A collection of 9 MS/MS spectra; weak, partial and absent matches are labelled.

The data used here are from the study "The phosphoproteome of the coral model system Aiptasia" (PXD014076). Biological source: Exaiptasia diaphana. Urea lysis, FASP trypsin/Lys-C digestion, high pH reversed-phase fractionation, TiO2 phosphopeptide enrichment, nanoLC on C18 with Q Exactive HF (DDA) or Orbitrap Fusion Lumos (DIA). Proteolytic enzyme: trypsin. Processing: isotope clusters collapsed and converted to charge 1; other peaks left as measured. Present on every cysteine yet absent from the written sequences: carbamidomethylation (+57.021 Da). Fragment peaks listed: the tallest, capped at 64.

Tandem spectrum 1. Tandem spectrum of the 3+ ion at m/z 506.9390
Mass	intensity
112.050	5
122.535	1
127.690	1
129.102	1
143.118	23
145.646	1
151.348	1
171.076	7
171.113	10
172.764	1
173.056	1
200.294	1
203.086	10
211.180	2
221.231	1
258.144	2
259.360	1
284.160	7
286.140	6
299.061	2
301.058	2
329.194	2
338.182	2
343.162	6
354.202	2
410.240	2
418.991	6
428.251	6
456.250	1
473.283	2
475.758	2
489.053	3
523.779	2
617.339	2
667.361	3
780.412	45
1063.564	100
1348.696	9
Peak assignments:
473.283	y4
667.361	y6 +GH
780.412	y7 +P(+15.99)
475.758	y9(2+) +GL
1063.564	y10 +P(+15.99)
617.339	y12(2+) +GI
1348.696	y13 +D
171.113	b2 +GL
286.140	b3 +D
343.162	b4 +G
456.250	b5 +I
523.779	y10-NH3(2+)
143.118	a2
258.144	a3
428.251	a5
171.076	int. P(+15.99)G
173.056	int. DG
284.160	int. GIP(+15.99)
Leading candidate: GLDGIP(+15.99)GLP(+15.99)GHKGP(+15.99)R
Probability correct: 0.65
Lower-ranked matches: GLDGIP(+15.99)GLP(+15.99)GH(+15.99)KGPR, probability 0.10
The doubt is over which residue is modified.
Neutral mass: 1517.795 Da

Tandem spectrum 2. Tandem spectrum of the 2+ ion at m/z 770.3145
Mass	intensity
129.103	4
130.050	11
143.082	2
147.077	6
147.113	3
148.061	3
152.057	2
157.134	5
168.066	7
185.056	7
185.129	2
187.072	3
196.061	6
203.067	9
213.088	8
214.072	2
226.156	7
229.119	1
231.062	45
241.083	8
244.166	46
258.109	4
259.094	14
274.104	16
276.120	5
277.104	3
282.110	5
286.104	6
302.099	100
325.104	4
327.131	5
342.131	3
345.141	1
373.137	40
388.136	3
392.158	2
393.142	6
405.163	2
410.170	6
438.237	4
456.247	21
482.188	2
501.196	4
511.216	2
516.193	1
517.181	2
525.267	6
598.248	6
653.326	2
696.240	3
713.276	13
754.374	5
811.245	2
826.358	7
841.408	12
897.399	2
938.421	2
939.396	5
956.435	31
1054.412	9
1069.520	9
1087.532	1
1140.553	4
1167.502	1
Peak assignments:
147.113	y1 +K
244.166	y2 +P
456.247	y4 +PD
1054.412	y9
1167.502	y10 +I
231.062	b2 +DD
302.099	b3 +A
373.137	b4 +A
129.103	y1-H2O
226.156	y2-H2O
438.237	y4-H2O
525.267	y5-H3PO4
653.326	y6-H3PO4
754.374	y7-H3PO4
841.408	y8-H3PO4
956.435	y9-H3PO4
1069.520	y10-H3PO4
1140.553	y11-H3PO4
203.067	a2
274.104	a3
345.141	a4
143.082	int. AA
157.134	int. AI-CO
185.129	int. AI
187.072	int. DA
213.088	int. PD
229.119	int. ID
258.109	int. DAA
Leading candidate: DDAAIDSTQS(+79.97)PDPK
Probability correct: 0.98
Elemental formula: C59H95N16O30P
Share of listed intensity explained: 71%
Bond coverage: 7 of 13
Neutral mass: 1538.614 Da

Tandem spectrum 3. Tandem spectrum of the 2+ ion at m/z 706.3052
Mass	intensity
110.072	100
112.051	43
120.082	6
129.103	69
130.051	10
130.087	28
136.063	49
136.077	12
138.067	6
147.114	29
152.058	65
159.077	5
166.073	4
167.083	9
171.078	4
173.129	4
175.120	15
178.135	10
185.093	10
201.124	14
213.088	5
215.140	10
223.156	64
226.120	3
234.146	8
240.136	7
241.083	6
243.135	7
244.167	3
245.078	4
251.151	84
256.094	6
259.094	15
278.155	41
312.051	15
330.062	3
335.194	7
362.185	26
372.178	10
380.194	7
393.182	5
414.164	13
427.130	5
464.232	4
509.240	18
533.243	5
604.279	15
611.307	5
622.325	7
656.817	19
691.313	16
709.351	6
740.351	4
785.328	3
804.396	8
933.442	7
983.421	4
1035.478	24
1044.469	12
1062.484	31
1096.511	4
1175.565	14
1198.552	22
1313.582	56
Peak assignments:
147.114	y1 +K
278.155	y2 +M
393.182	y3 +D
251.151	b2 +HL
380.194	b3 +E
509.240	b4 +E
622.325	b5 +L
709.351	b6 +S
129.103	y1-H2O
130.087	y1-NH3
533.243	y5-H3PO4
604.279	y6-H3PO4
691.313	y7-H3PO4
804.396	y8-H3PO4
933.442	y9-H3PO4
1062.484	y10-H3PO4
1175.565	y11-H3PO4
362.185	b3-H2O
1035.478	b10-H3PO4
223.156	a2
656.817	p-H3PO4(2+)
159.077	int. SA
173.129	int. LS-CO
201.124	int. LS
215.140	int. LE-CO
241.083	int. EE-H2O
243.135	int. LE
259.094	int. EE
372.178	int. LEE
110.072	H immonium
Leading candidate: HLEELSAS(+79.97)ADMK isolated at M+1
Probability correct: 0.98
Elemental formula: C55H92N15O24PS
Share of listed intensity explained: 61%
Bond coverage: 8 of 11
Protein: CWH43-like N-terminal domain-containing protein (A0A913XCU4)
Protein's organism: Exaiptasia diaphana
Neutral mass: 1410.596 Da (M+1 peak)

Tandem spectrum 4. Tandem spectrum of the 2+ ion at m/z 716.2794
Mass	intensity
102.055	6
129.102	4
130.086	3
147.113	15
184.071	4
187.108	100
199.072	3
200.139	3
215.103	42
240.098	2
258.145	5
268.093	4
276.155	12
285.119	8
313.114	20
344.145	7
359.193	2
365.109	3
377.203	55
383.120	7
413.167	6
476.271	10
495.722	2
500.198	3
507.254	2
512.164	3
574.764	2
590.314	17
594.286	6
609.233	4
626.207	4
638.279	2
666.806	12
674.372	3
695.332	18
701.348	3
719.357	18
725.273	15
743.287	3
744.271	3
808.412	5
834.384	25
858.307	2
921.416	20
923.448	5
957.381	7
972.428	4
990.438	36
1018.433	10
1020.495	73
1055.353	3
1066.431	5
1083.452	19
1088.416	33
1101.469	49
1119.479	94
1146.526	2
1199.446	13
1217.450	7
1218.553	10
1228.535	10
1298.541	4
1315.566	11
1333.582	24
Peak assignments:
147.113	y1 +K
276.155	y2 +E
377.203	y3 +T
476.271	y4 +V
590.314	y5 +N
719.357	y6 +E
834.384	y7 +D
921.416	y8 +S
1088.416	y9 +S(+79.97)
1217.450	y10 +E
609.233	y10(2+)
215.103	b2 +DV
344.145	b3 +E
1055.353	b9
129.102	y1-H2O
130.086	y1-NH3
258.145	y2-H2O
359.193	y3-H2O
701.348	y6-H2O
990.438	y9-H3PO4
495.722	y9-H3PO4(2+)
1119.479	y10-H3PO4
1199.446	y10-H2O
1218.553	y11-H3PO4
413.167	b4-H3PO4
500.198	b5-H3PO4
744.271	b7-H3PO4
858.307	b8-H3PO4
957.381	b9-H3PO4
187.108	a2
102.055	E immonium
Leading candidate: DVES(+79.97)SDENVTEK
Probability correct: 0.98
Elemental formula: C53H87N14O30P
Share of listed intensity explained: 62%
Bond coverage: 10 of 11
Protein: SCP domain-containing protein (A0A913XJ03)
Protein's organism: Exaiptasia diaphana
Neutral mass: 1430.544 Da

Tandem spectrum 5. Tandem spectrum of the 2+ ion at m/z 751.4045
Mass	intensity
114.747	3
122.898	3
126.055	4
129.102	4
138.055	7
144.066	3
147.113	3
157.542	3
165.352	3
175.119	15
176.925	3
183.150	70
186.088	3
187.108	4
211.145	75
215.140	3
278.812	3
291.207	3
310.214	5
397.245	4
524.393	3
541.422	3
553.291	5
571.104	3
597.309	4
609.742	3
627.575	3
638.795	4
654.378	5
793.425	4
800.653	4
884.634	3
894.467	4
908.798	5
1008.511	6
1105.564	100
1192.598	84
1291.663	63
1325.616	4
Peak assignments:
175.119	y1 +R
793.425	y6
894.467	y7 +T
1008.511	y8 +N
1105.564	y9 +P
553.291	y9(2+)
1192.598	y10 +S
1291.663	y11 +V
211.145	b2 +PL
310.214	b3 +V
397.245	b4 +S
183.150	a2
187.108	int. VS
215.140	int. TI
Leading candidate: PLVSPNTIQTFER
Probability correct: 0.99
Elemental formula: C67H108N18O21
Share of listed intensity explained: 83%
Bond coverage: 7 of 12
Protein: Uncharacterized protein (A0A913WTB5)
Protein's organism: Exaiptasia diaphana
Neutral mass: 1500.794 Da

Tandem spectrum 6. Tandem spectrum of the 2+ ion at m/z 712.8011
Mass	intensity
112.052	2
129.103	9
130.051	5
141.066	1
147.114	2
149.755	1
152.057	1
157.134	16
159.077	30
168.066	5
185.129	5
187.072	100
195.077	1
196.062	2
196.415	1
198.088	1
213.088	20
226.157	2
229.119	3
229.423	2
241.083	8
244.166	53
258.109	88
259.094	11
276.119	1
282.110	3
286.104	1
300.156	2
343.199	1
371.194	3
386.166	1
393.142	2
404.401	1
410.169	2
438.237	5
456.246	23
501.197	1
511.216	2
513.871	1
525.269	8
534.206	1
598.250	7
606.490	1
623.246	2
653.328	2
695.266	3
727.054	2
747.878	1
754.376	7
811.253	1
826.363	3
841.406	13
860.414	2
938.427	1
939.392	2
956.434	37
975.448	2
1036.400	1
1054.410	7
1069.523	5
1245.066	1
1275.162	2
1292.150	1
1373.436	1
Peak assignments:
147.114	y1 +K
244.166	y2 +P
456.246	y4 +PD
623.246	y5 +S(+79.97)
939.392	y8 +STQ
1054.410	y9 +D
187.072	b2 +DA
258.109	b3 +A
371.194	b4 +I
129.103	y1-H2O
226.157	y2-H2O
438.237	y4-H2O
525.269	y5-H3PO4
653.328	y6-H3PO4
754.376	y7-H3PO4
841.406	y8-H3PO4
956.434	y9-H3PO4
1036.400	y9-H2O
1069.523	y10-H3PO4
159.077	a2
343.199	a4
157.134	int. AI-CO
185.129	int. AI
213.088	int. PD
229.119	int. ID
300.156	int. AID
Leading candidate: DAAIDSTQS(+79.97)PDPK
Probability correct: 0.99
Elemental formula: C55H90N15O27P
Share of listed intensity explained: 83%
Bond coverage: 8 of 12
Neutral mass: 1423.588 Da

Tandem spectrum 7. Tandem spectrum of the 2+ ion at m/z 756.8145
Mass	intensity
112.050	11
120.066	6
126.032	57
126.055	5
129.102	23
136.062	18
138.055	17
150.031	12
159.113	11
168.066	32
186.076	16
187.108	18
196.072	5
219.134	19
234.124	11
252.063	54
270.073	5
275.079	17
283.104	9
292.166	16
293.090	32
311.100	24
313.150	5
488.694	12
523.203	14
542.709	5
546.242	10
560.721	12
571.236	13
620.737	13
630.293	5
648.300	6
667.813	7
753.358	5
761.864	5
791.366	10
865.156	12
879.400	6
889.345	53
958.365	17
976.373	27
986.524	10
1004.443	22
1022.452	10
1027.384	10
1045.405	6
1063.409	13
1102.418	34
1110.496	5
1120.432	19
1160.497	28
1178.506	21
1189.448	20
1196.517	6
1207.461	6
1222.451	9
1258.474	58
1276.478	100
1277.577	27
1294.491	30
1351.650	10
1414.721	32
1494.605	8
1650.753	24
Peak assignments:
120.066	y1 +T
219.134	y2 +V
292.166	b2 +KY
889.345	b8
976.373	b9 +S
488.694	b9(2+)
1063.409	b10 +S
1120.432	b11 +G
560.721	b11(2+)
1207.461	b12 +S
1294.491	b13 +S
791.366	b8-H3PO4
958.365	b9-H2O
1045.405	b10-H2O
523.203	b10-H2O(2+)
1022.452	b11-H3PO4
1102.418	b11-H2O
1189.448	b12-H2O
1196.517	b13-H3PO4
1276.478	b13-H2O
648.300	b14-H3PO4(2+)
Leading candidate: KYT(+79.97)SSGGQSSGSSVT
Probability correct: 0.85
Lower-ranked matches: KY(+79.97)TSSGGQSSGSSVT, probability 0.15
The doubt is over which residue is modified.
Elemental formula: C57H94N17O29P
Share of listed intensity explained: 37%
Bond coverage: 8 of 14
Protein: Uncharacterized protein (A0A913WWE5)
Protein's organism: Exaiptasia diaphana
Neutral mass: 1511.614 Da

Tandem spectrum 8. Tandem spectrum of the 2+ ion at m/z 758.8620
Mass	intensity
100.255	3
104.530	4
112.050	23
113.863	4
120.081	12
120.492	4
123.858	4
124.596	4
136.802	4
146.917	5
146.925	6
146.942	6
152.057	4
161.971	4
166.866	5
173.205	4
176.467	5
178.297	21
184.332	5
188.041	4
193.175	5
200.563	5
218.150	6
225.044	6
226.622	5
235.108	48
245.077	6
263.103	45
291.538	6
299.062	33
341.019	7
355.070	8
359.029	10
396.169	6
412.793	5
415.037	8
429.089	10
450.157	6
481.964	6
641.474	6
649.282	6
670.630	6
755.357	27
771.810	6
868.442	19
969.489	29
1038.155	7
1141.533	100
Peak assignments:
218.150	y2 +AK
755.357	y7
868.442	y8 +I
969.489	y9 +T
1141.533	y11 +GD
263.103	b2 +DF
649.282	b6
235.108	a2
120.081	F immonium
Leading candidate: DFIGDTISSTFDAK
Probability correct: 0.90
Elemental formula: C67H101N15O25
Share of listed intensity explained: 52%
Bond coverage: 6 of 13
Protein: Glyceraldehyde-3-phosphate dehydrogenase (A0A913WWP2)
Protein's organism: Exaiptasia diaphana
Neutral mass: 1515.709 Da

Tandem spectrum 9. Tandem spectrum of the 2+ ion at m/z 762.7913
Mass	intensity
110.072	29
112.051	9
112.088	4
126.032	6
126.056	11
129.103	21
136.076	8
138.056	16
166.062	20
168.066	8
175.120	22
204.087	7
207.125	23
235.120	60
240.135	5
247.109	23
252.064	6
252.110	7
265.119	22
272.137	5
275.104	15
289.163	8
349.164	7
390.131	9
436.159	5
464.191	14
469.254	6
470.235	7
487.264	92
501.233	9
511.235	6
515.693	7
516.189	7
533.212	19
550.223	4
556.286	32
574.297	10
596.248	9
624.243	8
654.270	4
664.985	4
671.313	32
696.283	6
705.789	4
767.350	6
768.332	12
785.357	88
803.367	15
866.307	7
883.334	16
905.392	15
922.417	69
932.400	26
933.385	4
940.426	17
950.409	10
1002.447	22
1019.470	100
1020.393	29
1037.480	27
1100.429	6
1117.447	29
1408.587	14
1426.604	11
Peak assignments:
175.120	y1 +R
289.163	y2 +N
487.264	y4 +PT
883.334	y7 +NDS(+79.97)
1020.393	y8 +H
1117.447	y9 +P
272.137	y2-NH3
469.254	y4-H2O
470.235	y4-NH3
556.286	y5-H3PO4
671.313	y6-H3PO4
785.357	y7-H3PO4
866.307	y7-NH3
922.417	y8-H3PO4
1019.470	y9-H3PO4
1100.429	y9-NH3
550.223	y9-H2O(2+)
275.104	b2-H2O
390.131	b3-H2O
624.243	b5-H2O
265.119	a2
207.125	int. PH-CO
235.120	int. PH
252.110	int. HN
349.164	int. PHN
464.191	int. DPHN
110.072	H immonium
112.088	R-NH3 immonium
136.076	Y immonium
Leading candidate: EYDPHNDS(+79.97)PTNR
Probability correct: 0.99
Elemental formula: C59H86N19O27P
Share of listed intensity explained: 65%
Bond coverage: 6 of 11
Protein: Tight junction protein ZO-1-like (A0A913X555)
Protein's organism: Exaiptasia diaphana
Neutral mass: 1523.568 Da